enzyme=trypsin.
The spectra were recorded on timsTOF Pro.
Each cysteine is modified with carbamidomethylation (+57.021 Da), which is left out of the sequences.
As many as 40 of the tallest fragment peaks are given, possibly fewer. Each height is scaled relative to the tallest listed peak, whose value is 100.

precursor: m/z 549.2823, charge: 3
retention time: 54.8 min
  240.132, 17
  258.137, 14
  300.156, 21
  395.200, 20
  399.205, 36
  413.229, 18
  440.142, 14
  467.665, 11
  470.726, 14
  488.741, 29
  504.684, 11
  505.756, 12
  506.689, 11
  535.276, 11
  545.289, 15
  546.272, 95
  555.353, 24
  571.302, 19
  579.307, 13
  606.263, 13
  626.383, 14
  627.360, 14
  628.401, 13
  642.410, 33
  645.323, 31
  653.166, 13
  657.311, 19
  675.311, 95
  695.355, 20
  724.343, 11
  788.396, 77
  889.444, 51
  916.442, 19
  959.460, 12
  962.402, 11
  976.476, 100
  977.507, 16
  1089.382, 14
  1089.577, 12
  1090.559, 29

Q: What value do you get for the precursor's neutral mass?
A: The expression (m/z − 1.00728) × 3 evaluates to 1644.825 Da.

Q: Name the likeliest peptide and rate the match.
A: GSLVAELSTIEFSHR
Chance of being right: 99%

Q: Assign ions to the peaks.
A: 240.132 b3-H2O+, 399.205 y3+, 488.741 y8++, 545.289 y9++, 546.272 y4+, 645.323 y11++, 657.311 y5-H2O+, 675.311 y5+, 788.396 y6+, 889.444 y7+, 959.460 y8-NH3+, 976.476 y8+

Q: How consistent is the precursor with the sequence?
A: Calculated m/z: 549.2897; error: -13.4 ppm.

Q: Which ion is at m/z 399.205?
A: What appears at m/z 399.205 is y3+, namely the last 3 residues (SHR), charge 1+.

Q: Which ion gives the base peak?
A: m/z 976.476 is assigned as y8+, that is, the last 8 residues (STIEFSHR), charge 1+.

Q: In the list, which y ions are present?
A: y3, y4, y5, y6, y7, y8, y9 and y11.